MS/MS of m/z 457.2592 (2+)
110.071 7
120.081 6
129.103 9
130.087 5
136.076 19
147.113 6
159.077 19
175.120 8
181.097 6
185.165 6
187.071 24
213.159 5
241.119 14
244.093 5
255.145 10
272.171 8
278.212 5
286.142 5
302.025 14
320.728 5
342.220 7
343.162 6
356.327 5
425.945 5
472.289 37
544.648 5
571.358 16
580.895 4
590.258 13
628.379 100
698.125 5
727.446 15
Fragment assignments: 159.08 a2+, 175.12 y1+, 187.07 b2+, 255.15 y2-NH3+, 272.17 y2+, 286.14 b3+, 343.16 b4+, 472.29 y4+, 571.36 y5+, 628.38 y6+, 727.45 y7+
Proposed peptide: N[+0.9840]AVGVSLPR
Est. probability: 98%
Modifications: deamidation on N1
Molecular formula: C39H68N12O13
Calculated mass: 912.5029 Da
Precursor error: +1.1 ppm
Share of listed intensity explained: 62%
Source protein: Titin (TTN, Q8WZ42)
Location: 19804-19812
Protein's organism: Homo sapiens
Observed mass: 912.504 Da
Residues the ladder does not order: N1-A2, S6-L7

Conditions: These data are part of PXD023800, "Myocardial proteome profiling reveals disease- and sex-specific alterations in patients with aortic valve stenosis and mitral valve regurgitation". The sample was sourced from Homo sapiens. Conditions of this sample: run type: pooled QC; method: Q Exactive HF-X, label-free data-dependent acquisition, unfractionated. Enzymatic digestion was performed using trypsin. The fragmentation method was HCD.